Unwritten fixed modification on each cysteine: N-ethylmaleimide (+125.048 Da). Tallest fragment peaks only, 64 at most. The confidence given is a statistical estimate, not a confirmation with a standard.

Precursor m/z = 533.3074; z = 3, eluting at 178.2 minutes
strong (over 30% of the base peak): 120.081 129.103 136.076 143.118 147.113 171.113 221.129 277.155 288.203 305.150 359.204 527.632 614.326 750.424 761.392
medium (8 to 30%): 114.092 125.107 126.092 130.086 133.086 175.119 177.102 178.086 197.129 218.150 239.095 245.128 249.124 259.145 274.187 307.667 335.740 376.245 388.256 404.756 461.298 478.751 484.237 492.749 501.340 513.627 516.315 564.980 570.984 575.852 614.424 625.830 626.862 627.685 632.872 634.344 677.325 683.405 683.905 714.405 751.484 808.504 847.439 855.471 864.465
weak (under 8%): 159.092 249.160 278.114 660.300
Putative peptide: (ac)-KYNASAIGHLLGLAK
Probability correct: 90%
Modified residues: acetylation on the N-terminus
Formula: C73H120N20O20
Intensity explained: 39%
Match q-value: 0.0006
From protein: Proteasome-associated protein ECM29 homolog (CG8858, Q9V677)
Residues: 1442-1456
Observed mass: 1596.900 Da
Annotated peaks: y1-H2O+ (129.103) | y1-NH3+ (130.086) | immonium Y (136.076) | a1+ (143.118) | y1+ (147.113) | b1+ (171.113) | y2+ (218.150) | y7++ (376.245) | y4+ (388.256) | y8++ (404.756) | y9++ (461.298) | b9-NH3++ (484.237) | b9++ (492.749) | y5+ (501.340) | precursor-NH3+++ (527.632) | y12++ (575.852) | y6+ (614.424) | b12-NH3++ (625.830) | y13++ (632.872) | b12++ (634.344) | b6-NH3+ (660.300) | b6+ (677.325) | y14++ (714.405) | y7+ (751.484) | y8+ (808.504) | b8+ (847.439)

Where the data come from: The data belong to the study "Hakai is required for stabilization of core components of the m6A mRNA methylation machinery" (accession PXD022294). Species: Drosophila melanogaster. Sample conditions: strain: S2R+; material: cells; genotype: control knockdown (lacZ dsRNA). Proteins were cut into peptides with trypsin. Instrument = Q Exactive Plus; fragmentation = HCD.